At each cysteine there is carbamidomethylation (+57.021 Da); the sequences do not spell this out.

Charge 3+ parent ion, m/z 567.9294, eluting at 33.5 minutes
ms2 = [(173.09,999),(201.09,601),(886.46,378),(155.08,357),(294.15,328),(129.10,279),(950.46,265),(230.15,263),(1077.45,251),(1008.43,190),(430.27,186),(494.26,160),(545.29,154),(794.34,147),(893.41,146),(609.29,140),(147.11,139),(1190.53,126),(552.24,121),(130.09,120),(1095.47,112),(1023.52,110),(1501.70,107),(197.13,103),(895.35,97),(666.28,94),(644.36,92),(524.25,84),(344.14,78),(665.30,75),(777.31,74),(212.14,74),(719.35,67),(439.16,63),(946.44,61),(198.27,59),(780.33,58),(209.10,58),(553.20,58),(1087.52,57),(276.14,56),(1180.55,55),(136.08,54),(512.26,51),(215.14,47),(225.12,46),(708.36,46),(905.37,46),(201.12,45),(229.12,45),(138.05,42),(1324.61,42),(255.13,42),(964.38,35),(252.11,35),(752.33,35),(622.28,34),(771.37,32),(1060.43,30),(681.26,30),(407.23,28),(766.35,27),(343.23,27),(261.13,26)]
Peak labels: 129.10 y1-H2O; 130.09 y1-NH3; 147.11 y1; 173.09 a2; 201.09 b2; 230.15 y2-CH4SO; 276.14 y2-H2O; 294.15 y2; 343.23 y3-CH4SO; 344.14 internal LDD; 407.23 y3; 430.27 y4-CH4SO; 439.16 internal DDAH; 494.26 y4; 545.29 y5-CH4SO; 609.29 y5; 644.36 y6-CH4SO; 708.36 y6; 886.46 y8-CH4SO; 950.46 y8; 1023.52 y9-CH4SO; 1087.52 y9; 1324.61 y12-CH4SO; 1501.70 y13
Best hit: AELDDAHNQVDSIM[+15.9949]K
Reliability: 99%
Formula: C69H112N20O28S; Calculated monoisotopic mass: 1700.7676 Da; Backbone bonds with an ion: 9 of 14; Neutral mass: 1700.766 Da; Residues whose order the peaks leave open: A1-E2, L3-A6, N8-Q9

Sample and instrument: Origin (species): Schistosoma mansoni. Sample details: material: esophageal fragment of adult worm; time: adult, 45 days after mouse infection. The protease used was trypsin. The instrument was Q Exactive HF.